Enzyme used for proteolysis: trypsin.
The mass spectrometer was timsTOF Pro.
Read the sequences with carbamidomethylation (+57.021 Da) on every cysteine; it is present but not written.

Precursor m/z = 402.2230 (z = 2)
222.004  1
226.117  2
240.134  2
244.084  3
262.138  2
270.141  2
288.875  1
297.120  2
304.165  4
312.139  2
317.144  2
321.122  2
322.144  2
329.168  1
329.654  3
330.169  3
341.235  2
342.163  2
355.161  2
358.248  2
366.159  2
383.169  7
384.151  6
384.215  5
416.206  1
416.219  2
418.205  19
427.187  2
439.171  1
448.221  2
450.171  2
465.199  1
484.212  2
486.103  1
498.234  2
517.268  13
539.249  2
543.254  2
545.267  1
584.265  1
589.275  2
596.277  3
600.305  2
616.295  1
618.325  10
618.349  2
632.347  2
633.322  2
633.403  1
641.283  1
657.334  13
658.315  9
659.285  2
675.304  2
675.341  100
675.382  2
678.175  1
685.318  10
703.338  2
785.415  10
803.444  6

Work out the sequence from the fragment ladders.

The neutral mass of the precursor (m/z 402.2230, 2+) is 802.431 Da.

y series from the C-terminal end, starting value H2O + H+ (19.018):
y2 304.165: +285.147 = a gap that may be E + R, or V + W (this step gives no order)
y3 418.205: +114.040 = N
y4 517.268: +99.063 = V
y5 618.325: +101.057 = T
y6 675.341: +57.016 = G
The last y ion falls 128.10 short of MH+, which corresponds to K

The steps fix KGTVN<285.147>, where a mass stands for residues that they leave open.

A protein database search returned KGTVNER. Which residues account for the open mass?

Gap 285.147 -> ER (285.144)
Total: 802.430 Da calculated, 802.431 Da from the precursor.

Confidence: firm, 99%
Annotation: 675.341 is y6, 418.205 is y3, 657.334 is y6-H2O, 517.268 is y4, 618.325 is y5, 658.315 is y6-NH3, 803.444 is prec, 304.165 is y2, 270.141 is b3-NH3, 600.305 is y5-H2O, 329.168 is y6-H2O 2+